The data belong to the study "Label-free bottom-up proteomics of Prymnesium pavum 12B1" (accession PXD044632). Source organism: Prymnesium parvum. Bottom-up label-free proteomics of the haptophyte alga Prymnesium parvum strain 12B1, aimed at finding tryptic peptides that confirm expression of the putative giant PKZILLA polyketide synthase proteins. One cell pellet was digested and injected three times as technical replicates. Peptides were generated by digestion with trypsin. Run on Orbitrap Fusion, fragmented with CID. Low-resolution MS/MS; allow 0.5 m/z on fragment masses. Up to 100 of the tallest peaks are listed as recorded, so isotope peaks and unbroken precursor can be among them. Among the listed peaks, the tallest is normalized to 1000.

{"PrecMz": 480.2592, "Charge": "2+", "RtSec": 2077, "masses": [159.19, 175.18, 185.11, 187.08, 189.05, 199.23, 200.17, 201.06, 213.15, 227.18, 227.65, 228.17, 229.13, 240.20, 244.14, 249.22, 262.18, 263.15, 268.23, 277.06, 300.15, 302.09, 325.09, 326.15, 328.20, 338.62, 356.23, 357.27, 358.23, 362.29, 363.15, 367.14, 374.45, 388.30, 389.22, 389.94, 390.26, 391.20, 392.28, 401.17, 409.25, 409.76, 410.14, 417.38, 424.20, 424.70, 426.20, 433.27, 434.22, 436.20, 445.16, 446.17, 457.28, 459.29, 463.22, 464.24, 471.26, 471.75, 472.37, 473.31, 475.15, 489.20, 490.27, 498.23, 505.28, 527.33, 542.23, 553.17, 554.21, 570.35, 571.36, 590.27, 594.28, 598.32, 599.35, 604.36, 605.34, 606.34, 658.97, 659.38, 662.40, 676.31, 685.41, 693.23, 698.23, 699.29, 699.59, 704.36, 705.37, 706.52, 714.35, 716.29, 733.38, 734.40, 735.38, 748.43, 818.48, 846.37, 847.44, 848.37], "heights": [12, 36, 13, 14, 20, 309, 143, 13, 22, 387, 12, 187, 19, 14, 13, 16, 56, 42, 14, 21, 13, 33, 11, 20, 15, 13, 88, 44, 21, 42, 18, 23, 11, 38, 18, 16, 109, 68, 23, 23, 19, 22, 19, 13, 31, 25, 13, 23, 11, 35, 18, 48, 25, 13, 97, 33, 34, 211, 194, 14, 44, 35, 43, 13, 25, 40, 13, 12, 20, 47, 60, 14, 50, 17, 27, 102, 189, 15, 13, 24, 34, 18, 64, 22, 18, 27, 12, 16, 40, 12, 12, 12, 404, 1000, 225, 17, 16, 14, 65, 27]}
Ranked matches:
1. ILEDVQSR - high
Modified residues: none; Calculated mass: 958.5084 Da; Error: -4.7 ppm; Matched intensity: 27%; Backbone bonds with an ion: 5 of 7; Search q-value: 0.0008; Protein match: RNA helicase (AB1Y20_005435, A0AB34J456); Location: 393-400; Taxon: Prymnesium parvum; Measured neutral mass: 958.504 Da
Explained peaks: 733.38: y6; 227.18: b2; 199.23: a2; 390.26: y3; 604.36: y5; 356.23: b3; 262.18: y2; 570.35: b5; 175.18: y1